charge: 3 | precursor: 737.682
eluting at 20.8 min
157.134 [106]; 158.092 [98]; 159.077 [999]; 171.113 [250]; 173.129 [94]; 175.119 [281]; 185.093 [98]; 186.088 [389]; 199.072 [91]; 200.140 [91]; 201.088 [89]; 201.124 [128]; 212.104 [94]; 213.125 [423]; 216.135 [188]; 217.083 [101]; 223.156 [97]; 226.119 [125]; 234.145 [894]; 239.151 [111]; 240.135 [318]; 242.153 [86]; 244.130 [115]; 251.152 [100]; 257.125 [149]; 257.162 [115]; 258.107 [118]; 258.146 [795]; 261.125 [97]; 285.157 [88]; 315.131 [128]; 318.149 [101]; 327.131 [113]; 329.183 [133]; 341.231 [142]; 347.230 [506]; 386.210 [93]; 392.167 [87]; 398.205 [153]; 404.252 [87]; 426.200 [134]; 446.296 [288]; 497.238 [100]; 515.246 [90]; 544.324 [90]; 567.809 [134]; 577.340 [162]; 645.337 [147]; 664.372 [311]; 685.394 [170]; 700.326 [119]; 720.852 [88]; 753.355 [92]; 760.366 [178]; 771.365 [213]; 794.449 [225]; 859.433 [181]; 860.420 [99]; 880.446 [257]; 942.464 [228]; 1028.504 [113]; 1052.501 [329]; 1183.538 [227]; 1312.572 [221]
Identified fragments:
158.092: int. AN-CO
159.077: b2
171.113: int. AV
173.129: int. IS-CO
186.088: int. AN
199.072: int. SE-H2O
201.088: int. AE
201.124: int. IS
216.135: y2-H2O
217.083: int. SE
234.145: y2
240.135: b3-H2O
257.125: int. ANA
257.162: int. QK
258.107: int. EQ
258.146: b3
285.157: int. VAN
315.131: int. NAE
318.149: int. SMV
329.183: b4
347.230: y3
426.200: b5-NH3
446.296: y4
497.238: b6-NH3
515.246: int. EQKE
577.340: y5
664.372: y6
753.355: b8-H2O
771.365: b8
880.446: y8
1028.504: b10
1052.501: y10
1183.538: y11
1312.572: y12
Best candidate: SAVANAEQKEMGDSESMVISK
Conf.: confident, 99%
Competing matches: nothing close
Modified residues: none; Molecular formula: C89H151N25O36S2; Monoisotopic mass: 2210.0195 Da; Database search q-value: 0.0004; Source protein: Large ribosomal subunit protein uL22 (rplV, A0A0K2G9U8); Organism: Nitrospira moscoviensis; Order taken from the database: S1-A2, N5-Q8, G12-D13, S14-E15, S20-K21
Likely also present: ALRPQIDKGNIM[Oxidation]VDLNNER (3+, m/z 738.06): y1 175.119, b3 341.231, y5 645.337, y6 760.366, b7 794.449, y7 859.433

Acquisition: The biological material was derived from Nitrospira moscoviensis. Sample conditions: strain: M-1; genome: NZ_CP011801.1; material: cells; medium: NOB mineral salts medium with nitrite; setting: membrane bioreactor, steady state; extract: membrane protein fraction (DDM solubilised). enzyme=trypsin. Which instrument? Q Exactive.